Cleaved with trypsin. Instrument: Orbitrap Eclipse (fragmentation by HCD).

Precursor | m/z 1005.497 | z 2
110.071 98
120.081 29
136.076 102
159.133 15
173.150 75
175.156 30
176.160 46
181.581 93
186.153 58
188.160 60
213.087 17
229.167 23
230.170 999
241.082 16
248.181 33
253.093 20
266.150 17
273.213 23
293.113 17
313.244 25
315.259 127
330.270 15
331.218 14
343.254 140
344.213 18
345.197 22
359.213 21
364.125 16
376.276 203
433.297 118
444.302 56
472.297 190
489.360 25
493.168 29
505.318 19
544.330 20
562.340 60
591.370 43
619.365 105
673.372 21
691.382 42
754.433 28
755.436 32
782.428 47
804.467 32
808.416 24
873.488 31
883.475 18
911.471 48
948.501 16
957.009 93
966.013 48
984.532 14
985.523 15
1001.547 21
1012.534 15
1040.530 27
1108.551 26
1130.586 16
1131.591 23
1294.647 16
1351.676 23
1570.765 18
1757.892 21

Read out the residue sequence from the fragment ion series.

The neutral mass calculated from the precursor m/z 1005.497 and charge 2+ is 2008.979 Da.

In the y series, reading runs from the C-terminus and begins at water plus a proton (19.018):
y1 376.276: +357.258 = K(+229.16)
y2 433.297: +57.021 = G
y3 562.340: +129.043 = E
y4 691.382: +129.042 = E
y5 804.467: +113.085 = L/I
Step from the last y ion to MH+: 1205.52 = an open gap

b ladder from the N-terminus, baseline proton = 1.007:
b1 343.254: +342.247 = L/I with the terminal +229.16
b2 472.297: +129.043 = E
b3 619.365: +147.068 = F
b4 782.428: +163.063 = Y
b5 911.471: +129.043 = E

The complement of y 804.467 lies 295.06 from b 911.471: an open gap

What the steps support is [TMT6plex]-LEFYE[gap 295.06]LEEGK[TMT6plex]; they leave the rest open. Each L may be isoleucine.

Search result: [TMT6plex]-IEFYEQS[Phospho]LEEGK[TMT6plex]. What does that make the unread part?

295.06 Da is QS[Phospho], whose residues add up to 295.057.
The peptide's calculated mass is 2008.980 Da.

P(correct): 99%
Ion assignments:
230.170	whole tag
376.276	y1
472.297	b2
343.254	b1
315.259	a1
433.297	y2
619.365	b3
136.076	immonium Y
562.340	y3
444.302	a2
911.471	b5
782.428	b4
591.370	a3
691.382	y4
804.467	y5
873.488	y6-H3PO4
120.081	immonium F
754.433	a4
1108.551	b7-H3PO4
673.372	y4-H2O
1001.547	y7-H3PO4
544.330	y3-H2O
883.475	a5
1130.586	y8-H3PO4